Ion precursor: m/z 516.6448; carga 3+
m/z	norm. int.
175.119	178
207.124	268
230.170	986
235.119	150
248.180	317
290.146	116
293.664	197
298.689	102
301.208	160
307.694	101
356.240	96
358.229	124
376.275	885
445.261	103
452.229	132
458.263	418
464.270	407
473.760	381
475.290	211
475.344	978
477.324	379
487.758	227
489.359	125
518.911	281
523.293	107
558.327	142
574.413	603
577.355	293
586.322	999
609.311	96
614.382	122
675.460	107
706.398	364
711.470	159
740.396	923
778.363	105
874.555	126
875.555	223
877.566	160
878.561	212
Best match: [+229.1629]-PMQPGPHVVK[+229.1629]
Confidence in the match: 99%
Mods: a TMT 6/10/11-plex tag on the N-terminus and a TMT 6/10/11-plex tag on K10
Calculated monoisotopic mass: 1546.9059 Da
Error: +4.3 ppm
Intensity explained: 57%
Cleavages seen: 7 of 9
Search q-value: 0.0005
Source protein: Filamin-B (FLNB, O75369)
Protein positions: 420-429
Species: Homo sapiens
Neutral mass: 1546.913 Da
Order not fixed by the main ion series: P1-M2, P4-G5
Fragment matches:
207.124 int. PH-CO
230.170 tag ion
235.119 int. PH
356.240 y4^2
376.275 y1
458.263 b2
475.344 y2
487.758 b7^2
558.327 a3
574.413 y3
586.322 b3
711.470 y4
740.396 b5

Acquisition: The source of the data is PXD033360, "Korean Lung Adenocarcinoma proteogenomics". Biological source: Homo sapiens. Conditions of this sample: material: lung tissue; clinical group: never-smoker lung adenocarcinoma without EGFR or ALK alteration; extract: tryptic peptides, high-pH reversed-phase fraction, global proteome; fraction: 12. Protease used: trypsin. Tandem mass spectra were obtained on Q Exactive by means of HCD fragmentation.